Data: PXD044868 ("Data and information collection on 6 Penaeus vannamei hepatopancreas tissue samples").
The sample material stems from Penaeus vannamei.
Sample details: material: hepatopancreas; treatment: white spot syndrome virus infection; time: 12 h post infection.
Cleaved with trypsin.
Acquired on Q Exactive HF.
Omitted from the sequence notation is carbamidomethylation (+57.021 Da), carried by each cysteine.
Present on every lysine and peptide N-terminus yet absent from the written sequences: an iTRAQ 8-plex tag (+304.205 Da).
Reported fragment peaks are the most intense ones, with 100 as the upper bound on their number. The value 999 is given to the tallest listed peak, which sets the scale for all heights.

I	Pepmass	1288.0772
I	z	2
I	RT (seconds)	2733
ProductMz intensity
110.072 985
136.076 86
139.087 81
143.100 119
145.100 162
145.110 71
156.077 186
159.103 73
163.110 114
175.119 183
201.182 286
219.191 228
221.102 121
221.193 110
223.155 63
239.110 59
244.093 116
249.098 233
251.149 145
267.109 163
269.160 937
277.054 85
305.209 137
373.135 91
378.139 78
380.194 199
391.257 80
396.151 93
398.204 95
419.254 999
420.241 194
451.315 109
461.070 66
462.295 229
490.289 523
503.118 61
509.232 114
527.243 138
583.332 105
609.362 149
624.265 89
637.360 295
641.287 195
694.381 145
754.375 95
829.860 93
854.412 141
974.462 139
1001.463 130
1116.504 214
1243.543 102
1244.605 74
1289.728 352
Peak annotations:
ion	m/z
y2	269.160
y3	398.204
y4	527.243
y5	641.287
y6	754.375
y8	974.462
b1	419.254
b2	490.289
b3	637.360
b4	694.381
b5	854.412
b7	1116.504
y2-H2O	251.149
y3-H2O	380.194
y4-H2O	509.232
y5-NH3	624.265
a1	391.257
a2	462.295
a3	609.362
int EN	244.093
int EH-H2O	249.098
int EH	267.109
int NEE	373.135
int EEH-H2O	378.139
int EEH	396.151
Imm-H	110.072
Imm-Y	136.076
cleaved tag	305.209
Peptide matches:
1. NAFGCFDENNQGYINEEHL 0.99
Elemental formula: C104[13C]7H159N30[15N]O38S; Calculated mass: 2574.1388 Da; Backbone bonds with an ion: 12 of 18; Species: Penaeus vannamei; Precursor neutral mass: 2574.140 Da; Residues whose order the peaks leave open: F6-D7, E8-Q11, G12-Y13, H18-L19